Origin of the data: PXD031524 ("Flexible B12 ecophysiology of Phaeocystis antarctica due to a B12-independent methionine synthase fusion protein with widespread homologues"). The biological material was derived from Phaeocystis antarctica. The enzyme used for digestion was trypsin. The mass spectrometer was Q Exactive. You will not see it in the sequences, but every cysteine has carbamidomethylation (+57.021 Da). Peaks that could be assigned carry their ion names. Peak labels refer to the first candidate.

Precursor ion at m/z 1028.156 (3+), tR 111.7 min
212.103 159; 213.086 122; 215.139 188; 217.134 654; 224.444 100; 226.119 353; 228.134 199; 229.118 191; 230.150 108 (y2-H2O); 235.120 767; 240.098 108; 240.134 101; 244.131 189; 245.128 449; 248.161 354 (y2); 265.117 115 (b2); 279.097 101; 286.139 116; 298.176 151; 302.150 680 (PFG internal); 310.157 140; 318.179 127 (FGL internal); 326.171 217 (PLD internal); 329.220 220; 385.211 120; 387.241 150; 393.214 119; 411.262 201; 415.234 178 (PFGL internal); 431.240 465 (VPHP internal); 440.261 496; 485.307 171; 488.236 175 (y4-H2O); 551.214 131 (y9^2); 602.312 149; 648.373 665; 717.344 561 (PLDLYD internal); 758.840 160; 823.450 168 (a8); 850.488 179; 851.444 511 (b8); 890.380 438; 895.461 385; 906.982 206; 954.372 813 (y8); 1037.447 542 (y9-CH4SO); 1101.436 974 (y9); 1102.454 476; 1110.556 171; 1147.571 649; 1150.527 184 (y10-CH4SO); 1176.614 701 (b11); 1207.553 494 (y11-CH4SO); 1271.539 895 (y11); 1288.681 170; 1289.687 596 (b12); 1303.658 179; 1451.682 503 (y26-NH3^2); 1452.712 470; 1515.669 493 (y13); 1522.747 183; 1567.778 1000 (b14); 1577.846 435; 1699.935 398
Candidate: YTGVPHPVPLDLYDPFGLFGEM[+15.9949]DEETK, fairly high
PTMs: oxidation on M22
Theoretical neutral mass: 3081.4318 Da
Intensity explained: 50%
Cleavages seen: 9 of 26